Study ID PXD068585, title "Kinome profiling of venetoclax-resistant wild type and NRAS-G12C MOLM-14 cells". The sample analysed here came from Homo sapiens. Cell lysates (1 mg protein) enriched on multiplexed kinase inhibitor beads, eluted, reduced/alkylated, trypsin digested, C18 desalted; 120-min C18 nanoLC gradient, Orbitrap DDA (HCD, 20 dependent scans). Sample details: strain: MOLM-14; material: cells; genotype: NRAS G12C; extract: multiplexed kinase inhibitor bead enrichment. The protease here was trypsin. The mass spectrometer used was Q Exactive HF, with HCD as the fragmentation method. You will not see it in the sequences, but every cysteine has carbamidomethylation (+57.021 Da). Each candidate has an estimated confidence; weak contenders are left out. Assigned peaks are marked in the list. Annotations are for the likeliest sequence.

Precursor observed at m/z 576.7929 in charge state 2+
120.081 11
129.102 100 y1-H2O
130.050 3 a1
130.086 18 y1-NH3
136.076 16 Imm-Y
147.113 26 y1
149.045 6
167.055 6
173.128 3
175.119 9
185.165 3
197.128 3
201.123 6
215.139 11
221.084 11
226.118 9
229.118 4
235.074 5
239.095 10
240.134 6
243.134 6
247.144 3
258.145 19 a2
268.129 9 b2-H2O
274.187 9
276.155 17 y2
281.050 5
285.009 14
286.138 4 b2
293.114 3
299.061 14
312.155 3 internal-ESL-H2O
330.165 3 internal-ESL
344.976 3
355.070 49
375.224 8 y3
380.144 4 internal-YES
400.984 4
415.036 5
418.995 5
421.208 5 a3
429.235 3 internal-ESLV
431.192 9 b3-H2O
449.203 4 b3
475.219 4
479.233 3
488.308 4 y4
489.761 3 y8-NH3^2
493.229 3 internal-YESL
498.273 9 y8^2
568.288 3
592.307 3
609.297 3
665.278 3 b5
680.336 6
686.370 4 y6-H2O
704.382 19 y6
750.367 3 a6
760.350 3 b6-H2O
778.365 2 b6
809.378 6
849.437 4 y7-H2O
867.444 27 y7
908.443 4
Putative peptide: (+42.01)-DKYESLVEK [fairly confident]
Molecular formula: C51H81N11O19; Mass error: +0.2 ppm; Explained intensity: 57%; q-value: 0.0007; Source protein: Deoxycytidine kinase (DCK, P27707); Position in protein: 244-252; Taxon: Homo sapiens; Residues the ladder does not order: E4-S5